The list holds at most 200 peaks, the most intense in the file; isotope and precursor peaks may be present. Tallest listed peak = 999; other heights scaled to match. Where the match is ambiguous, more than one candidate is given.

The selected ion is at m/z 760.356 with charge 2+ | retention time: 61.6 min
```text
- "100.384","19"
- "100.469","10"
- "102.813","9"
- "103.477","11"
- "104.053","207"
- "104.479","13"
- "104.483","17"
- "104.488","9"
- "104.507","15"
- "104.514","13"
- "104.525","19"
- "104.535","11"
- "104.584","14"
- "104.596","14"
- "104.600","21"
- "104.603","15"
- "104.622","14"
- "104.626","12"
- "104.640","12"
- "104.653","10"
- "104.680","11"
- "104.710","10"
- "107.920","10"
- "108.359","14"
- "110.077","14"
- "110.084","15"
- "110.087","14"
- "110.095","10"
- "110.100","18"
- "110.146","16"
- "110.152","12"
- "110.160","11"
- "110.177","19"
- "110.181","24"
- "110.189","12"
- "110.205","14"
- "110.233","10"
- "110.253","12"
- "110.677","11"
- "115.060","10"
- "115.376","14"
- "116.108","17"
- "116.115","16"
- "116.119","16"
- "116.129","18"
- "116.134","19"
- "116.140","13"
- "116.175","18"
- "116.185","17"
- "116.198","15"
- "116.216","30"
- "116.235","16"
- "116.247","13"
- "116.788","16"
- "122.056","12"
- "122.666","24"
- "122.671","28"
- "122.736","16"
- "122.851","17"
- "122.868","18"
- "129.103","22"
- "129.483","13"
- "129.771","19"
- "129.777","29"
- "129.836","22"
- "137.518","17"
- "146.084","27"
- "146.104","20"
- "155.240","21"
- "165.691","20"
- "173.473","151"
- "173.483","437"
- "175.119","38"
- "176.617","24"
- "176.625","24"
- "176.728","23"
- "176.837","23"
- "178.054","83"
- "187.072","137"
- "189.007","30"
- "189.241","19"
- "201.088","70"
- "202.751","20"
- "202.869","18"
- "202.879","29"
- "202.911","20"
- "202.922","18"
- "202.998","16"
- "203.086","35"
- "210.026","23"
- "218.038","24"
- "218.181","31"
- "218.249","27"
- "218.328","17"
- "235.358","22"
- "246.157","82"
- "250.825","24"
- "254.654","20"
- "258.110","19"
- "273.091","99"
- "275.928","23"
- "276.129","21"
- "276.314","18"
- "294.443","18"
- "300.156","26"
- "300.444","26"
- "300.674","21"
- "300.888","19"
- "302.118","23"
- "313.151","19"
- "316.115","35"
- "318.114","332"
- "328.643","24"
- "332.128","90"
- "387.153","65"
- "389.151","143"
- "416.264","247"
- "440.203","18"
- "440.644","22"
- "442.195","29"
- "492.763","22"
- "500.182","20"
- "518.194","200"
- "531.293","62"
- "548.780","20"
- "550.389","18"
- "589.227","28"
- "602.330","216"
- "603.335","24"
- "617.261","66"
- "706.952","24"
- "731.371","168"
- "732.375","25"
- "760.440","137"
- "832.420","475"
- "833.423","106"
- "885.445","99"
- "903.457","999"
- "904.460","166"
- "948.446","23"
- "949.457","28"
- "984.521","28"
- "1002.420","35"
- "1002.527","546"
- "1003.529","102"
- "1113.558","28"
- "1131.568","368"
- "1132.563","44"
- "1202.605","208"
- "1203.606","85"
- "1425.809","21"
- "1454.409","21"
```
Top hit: DAMAEVATEADGIAR 99%
Mods: none; Elemental formula: C61H102N18O25S; Intensity explained: 64%; Bonds covered: 12 of 14; Protein: Methyl-accepting chemotaxis protein (DVU_2738, Q727W6); Species: Nitratidesulfovibrio vulgaris
Peaks accounted for:
- 903.46: y9
- 1002.53: y10
- 832.42: y8
- 1131.57: y11
- 318.11: b3
- 416.26: y4
- 602.33: y6
- 1202.61: y12
- 104.05: Imm-M
- 518.19: b5
- 731.37: y7
- 904.46: y9 13C
- 389.15: b4
- 187.07: b2
- 833.42: y8 13C
- 1003.53: y10 13C
- 885.45: y9-H2O
- 332.13: int MAE
- 1203.61: y12 13C
- 246.16: y2
- 201.09: int AE
- 617.26: b6
- 531.29: y5
- 1132.56: y11 13C
- 175.12: y1
- 316.12: int EAD
- 203.09: int AM
- 1113.56: y11-H2O
- 984.52: y10-H2O
- 300.16: int AEV
- 732.38: y7 13C
- 603.34: y6 13C
- 492.76: y10-H2O 2+
- 500.18: b5-H2O

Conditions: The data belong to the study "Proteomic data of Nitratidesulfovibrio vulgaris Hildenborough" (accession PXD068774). Sample from Nitratidesulfovibrio vulgaris str. Hildenborough. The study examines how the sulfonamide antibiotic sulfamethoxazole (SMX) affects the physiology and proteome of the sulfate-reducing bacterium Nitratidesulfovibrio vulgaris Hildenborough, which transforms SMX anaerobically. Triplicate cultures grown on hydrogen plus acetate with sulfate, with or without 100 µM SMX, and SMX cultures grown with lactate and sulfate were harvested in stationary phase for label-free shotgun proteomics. Sample details: strain: Hildenborough DSM 644; material: whole cell pellet; treatment: no sulfamethoxazole; dose: 0 µM; medium: hydrogen, acetate, sulfate; time: day 31, late stationary phase; extract: tryptic digest of crude extract. Enzymatic digestion was performed using trypsin. Precursors were fragmented using HCD; instrument: Orbitrap Fusion.